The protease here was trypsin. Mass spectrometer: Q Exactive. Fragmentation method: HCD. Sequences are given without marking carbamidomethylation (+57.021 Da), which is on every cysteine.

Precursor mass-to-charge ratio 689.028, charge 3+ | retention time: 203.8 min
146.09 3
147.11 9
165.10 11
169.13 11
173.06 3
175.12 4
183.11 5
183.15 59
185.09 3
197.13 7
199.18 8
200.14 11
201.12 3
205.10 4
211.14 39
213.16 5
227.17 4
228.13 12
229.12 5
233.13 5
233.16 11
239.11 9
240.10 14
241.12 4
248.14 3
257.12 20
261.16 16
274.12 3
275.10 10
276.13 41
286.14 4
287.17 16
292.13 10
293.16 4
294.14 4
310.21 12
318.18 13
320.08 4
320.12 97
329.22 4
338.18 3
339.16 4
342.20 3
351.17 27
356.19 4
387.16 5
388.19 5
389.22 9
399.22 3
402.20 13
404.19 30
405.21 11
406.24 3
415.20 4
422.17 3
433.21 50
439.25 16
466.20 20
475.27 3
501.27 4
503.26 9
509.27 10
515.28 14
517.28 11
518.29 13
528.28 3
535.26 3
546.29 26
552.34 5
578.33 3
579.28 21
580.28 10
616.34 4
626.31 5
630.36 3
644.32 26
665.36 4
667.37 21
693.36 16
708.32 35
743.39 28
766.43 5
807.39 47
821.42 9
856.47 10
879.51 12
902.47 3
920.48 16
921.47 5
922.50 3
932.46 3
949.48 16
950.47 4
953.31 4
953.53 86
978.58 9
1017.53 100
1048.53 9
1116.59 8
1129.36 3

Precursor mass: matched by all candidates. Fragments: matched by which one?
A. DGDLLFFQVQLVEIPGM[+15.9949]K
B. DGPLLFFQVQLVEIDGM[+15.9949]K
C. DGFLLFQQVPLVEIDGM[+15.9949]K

The answer is C, DGFLLFQQVPLVEIDGM[+15.9949]K. b and y ions with a match: 4 for A, 12 for B and 19 for C.

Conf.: 0.99
Annotated peaks:
- 147.11: y1
- 169.13: VP-CO internal
- 173.06: b2
- 183.15: PL-CO internal
- 197.13: VP internal
- 199.18: LL-CO internal
- 200.14: QV-CO internal
- 201.12: VE-CO internal
- 205.10: GF internal
- 211.14: PL internal
- 213.16: LV internal
- 227.17: LL internal
- 228.13: QV internal
- 229.12: VE internal
- 233.16: FL-CO internal
- 248.14: FQ-CO internal
- 257.12: QQ internal
- 261.16: FL internal
- 276.13: FQ internal
- 286.14: IDG internal
- 287.17: y3-CH4SO
- 292.13: a3
- 294.14: y2
- 310.21: VPL internal
- 318.18: GFL internal
- 320.12: b3
- 342.20: LVE internal
- 351.17: y3
- 356.19: QQV internal
- 389.22: LFQ internal
- 402.20: y4-CH4SO
- 404.19: FQQ internal
- 415.20: b4-H2O
- 433.21: b4
- 439.25: PLVE internal
- 466.20: y4
- 503.26: FQQV internal
- 509.27: y9^2
- 515.28: y5-CH4SO
- 517.28: LFQQ internal
- 528.28: b5-H2O
- 546.29: b5
- 552.34: PLVEI internal
- 579.28: y5
- 644.32: y6-CH4SO
- 665.36: a6
- 667.37: PLVEID internal
- 693.36: b6
- 708.32: y6
- 743.39: y7-CH4SO
- 807.39: y7
- 821.42: b7
- 902.47: y8-H2O
- 920.48: y8
- 932.46: b8-NH3
- 949.48: b8
- 953.53: y9-CH4SO
- 1017.53: y9
- 1048.53: b9
- 1116.59: y10